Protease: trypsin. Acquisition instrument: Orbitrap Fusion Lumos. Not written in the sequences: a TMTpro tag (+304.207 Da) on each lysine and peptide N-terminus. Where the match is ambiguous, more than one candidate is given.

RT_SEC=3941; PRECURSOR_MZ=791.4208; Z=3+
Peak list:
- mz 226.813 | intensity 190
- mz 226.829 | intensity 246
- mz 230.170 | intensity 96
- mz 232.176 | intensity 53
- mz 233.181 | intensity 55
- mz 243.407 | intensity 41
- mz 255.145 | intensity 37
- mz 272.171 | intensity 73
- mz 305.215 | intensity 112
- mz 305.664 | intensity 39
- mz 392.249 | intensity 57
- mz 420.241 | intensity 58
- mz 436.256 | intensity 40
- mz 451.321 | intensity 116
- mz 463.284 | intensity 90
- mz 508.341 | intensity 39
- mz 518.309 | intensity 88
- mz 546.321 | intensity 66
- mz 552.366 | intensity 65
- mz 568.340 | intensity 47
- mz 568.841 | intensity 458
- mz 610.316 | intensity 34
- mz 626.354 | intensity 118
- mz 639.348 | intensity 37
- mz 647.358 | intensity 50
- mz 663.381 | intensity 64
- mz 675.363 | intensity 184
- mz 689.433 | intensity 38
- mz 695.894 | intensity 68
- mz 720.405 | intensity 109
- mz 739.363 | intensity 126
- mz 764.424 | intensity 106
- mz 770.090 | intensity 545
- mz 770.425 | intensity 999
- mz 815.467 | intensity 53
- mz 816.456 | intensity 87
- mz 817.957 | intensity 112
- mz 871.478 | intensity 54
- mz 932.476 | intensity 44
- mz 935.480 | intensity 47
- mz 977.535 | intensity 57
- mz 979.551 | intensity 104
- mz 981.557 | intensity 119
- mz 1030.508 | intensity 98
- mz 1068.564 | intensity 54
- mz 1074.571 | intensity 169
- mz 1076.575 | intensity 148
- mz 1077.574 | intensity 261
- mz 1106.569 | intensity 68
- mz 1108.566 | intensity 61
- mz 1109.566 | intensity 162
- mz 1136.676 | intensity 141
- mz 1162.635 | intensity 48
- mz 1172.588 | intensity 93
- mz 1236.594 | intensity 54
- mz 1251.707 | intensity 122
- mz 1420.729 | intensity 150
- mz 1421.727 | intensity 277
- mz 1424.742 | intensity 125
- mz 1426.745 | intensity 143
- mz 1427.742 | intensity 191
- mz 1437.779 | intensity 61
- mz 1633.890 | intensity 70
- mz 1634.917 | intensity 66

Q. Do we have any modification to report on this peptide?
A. Yes, specifically oxidation on M3 and deamidation on N8.

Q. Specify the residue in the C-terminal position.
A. Arginine, symbol R.

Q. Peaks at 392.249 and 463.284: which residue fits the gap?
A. The gap comes to 71.035. The residue that fits is alanine (A), residue mass 71.037.

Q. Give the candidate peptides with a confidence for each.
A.
* SAM(ox)EPVWN(deam)GKEFVPR - 99%

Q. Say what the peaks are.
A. y(2)-NH3 = 255.145 | y(2) = 272.171 | whole tag = 305.215 | b(1) = 392.249 | b(2) = 463.284 | y(4) = 518.309 | b(3)-CH4SO = 546.321 | y(7)(2+) = 568.841 | b(3) = 610.316 | y(8)(2+) = 626.354 | y(5) = 647.358 | b(4)-CH4SO = 675.363 | b(4) = 739.363 | prec-CH4SO(3+) = 770.090 | prec-CH4SO(3+) M+1 = 770.425 | b(6) = 935.480 | y(7) = 1136.676 | b(8)-CH4SO = 1172.588 | b(8) = 1236.594 | y(8) = 1251.707 | y(9) = 1437.779 | y(11) = 1633.890

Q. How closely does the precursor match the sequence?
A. The error is -3.6 ppm, given a calculated m/z of 791.4237.